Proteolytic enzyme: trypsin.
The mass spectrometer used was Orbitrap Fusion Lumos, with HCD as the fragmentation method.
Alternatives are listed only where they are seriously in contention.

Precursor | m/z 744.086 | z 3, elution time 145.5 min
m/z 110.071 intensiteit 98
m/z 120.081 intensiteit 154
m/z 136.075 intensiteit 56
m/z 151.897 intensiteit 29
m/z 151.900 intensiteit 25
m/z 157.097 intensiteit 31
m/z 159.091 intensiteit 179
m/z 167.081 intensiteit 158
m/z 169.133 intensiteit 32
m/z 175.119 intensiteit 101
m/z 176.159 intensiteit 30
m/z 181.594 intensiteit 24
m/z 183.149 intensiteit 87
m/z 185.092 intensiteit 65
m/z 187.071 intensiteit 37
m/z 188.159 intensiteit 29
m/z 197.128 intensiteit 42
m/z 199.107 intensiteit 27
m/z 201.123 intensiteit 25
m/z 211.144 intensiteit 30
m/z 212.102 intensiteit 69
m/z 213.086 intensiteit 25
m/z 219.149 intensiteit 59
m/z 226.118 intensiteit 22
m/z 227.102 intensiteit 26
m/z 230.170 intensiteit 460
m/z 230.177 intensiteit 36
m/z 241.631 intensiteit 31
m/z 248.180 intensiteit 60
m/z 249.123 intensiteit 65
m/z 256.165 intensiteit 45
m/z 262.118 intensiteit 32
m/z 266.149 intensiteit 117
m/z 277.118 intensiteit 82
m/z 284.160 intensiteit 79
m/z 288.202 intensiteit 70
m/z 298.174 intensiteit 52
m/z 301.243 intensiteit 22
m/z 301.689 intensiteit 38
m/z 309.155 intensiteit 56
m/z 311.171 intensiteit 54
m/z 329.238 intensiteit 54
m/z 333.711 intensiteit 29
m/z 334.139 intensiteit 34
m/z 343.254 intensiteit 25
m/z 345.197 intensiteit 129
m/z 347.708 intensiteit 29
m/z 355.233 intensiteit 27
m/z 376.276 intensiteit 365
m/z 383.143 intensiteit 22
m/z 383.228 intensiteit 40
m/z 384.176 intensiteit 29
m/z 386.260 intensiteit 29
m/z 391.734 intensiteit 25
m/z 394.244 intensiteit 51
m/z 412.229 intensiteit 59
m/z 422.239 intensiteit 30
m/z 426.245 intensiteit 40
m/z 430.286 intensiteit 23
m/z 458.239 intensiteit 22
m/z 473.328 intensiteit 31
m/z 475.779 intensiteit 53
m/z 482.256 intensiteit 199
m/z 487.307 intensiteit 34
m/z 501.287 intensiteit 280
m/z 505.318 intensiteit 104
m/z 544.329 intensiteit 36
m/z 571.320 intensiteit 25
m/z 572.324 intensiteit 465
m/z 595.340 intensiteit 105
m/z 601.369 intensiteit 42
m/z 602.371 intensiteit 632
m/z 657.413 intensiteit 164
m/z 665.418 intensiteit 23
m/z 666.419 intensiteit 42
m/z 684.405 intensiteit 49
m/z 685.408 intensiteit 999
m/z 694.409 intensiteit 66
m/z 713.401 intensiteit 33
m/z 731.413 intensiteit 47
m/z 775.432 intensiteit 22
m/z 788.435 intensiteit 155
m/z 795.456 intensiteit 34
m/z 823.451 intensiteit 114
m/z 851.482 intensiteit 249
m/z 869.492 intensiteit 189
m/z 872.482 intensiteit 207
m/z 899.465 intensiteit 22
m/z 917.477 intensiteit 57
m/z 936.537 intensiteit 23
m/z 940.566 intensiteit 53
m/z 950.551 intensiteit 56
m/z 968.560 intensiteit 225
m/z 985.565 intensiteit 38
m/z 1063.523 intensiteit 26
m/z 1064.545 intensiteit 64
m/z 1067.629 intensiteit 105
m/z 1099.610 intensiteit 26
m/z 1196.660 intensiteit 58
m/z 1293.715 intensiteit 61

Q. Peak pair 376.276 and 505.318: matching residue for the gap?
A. The interval measures 129.042 and matches glutamate (E), residue mass 129.043.

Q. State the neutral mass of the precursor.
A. Result 2229.236 Da; calc: (m/z − 1.00728) × 3.

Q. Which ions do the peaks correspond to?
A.
y1 +K[TMT6plex]	376.276
y2 +E	505.318
y3 +P	602.371
y3 2+	301.689
y4 +E	731.413
y5 +G	788.435
y6 +E	917.477
y7 +F	1064.545
b1 +[TMT6plex]-V	329.238
b2 +G	386.260
b3 +D	501.287
b4 +A	572.324
b5 +I	685.408
b7 +PS	869.492
b8 +V	968.560
b9 +V	1067.629
y2-H2O	487.307
y4-H2O	713.401
y6-H2O	899.465
b7-H2O	851.482
b8-H2O	950.551
a1	301.243
a4	544.329
a5	657.413
a8	940.566
int. PS-CO	157.097
int. PS-H2O	167.081
int. IP-CO	183.149
int. PS	185.092
int. DA	187.071
int. EP-CO	199.107
int. IP	211.144
int. EP	227.102
int. FE-CO	249.123
int. PSV-H2O	266.149
int. FE	277.118
int. PSV	284.160
int. IPS	298.174
int. FEG	334.139
int. PSVV	383.228
imm(F)	120.081
cleaved tag	230.170

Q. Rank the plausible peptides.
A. [TMT6plex]-VGDAIPSVVVFEGEPEK[TMT6plex] (confident)

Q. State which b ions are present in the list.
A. b1, b2, b3, b4, b5, b7, b8 and b9.

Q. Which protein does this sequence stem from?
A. Peroxiredoxin-5 (PRDX5, A0A8D0VPF4), residues 14 to 30 (other genes whose proteins hold it: 1).

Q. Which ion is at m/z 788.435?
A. m/z 788.435 represents y5, namely the last 5 residues (GEPEK), charge 1+.